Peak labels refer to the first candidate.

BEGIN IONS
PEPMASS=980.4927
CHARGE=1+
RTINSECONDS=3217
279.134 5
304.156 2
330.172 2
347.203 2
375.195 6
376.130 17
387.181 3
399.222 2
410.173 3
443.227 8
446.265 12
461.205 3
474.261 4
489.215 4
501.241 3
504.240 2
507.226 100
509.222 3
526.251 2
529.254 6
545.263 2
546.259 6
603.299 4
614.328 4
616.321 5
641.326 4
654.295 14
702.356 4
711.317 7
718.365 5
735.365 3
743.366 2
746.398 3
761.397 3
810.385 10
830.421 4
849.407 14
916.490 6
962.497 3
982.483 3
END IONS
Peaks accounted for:
279.13 y2
410.17 y3
507.23 y4
654.30 y5
711.32 y6
810.39 y7
474.26 b5
702.36 b7
849.41 b8
443.23 y4-CH4SO
489.22 y4-H2O
446.27 a5
916.49 parent-CH4SO
375.20 int. AVGF
376.13 int. PMM[Oxidation]
Assignment: VAVGFPMM[Oxidation]I (0.90); alternatively VAVGFPM[Oxidation]MI (0.05)
Localization is not certain.
Formula: C45H73N9O11S2; Bonds covered: 7 of 8; Protein's organism: Homo sapiens; Residues the ladder does not order: V1-A2

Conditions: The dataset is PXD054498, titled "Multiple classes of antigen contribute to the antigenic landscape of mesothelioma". Organism(s): Homo sapiens. Sample details: material: pleural effusion cells; clinical group: epithelioid malignant pleural mesothelioma; extract: HLA class I peptides (W6/32 immunoprecipitation). The peptides were analyzed without enzymatic digestion. Instrument used: Bruker Daltonics timsTOF series.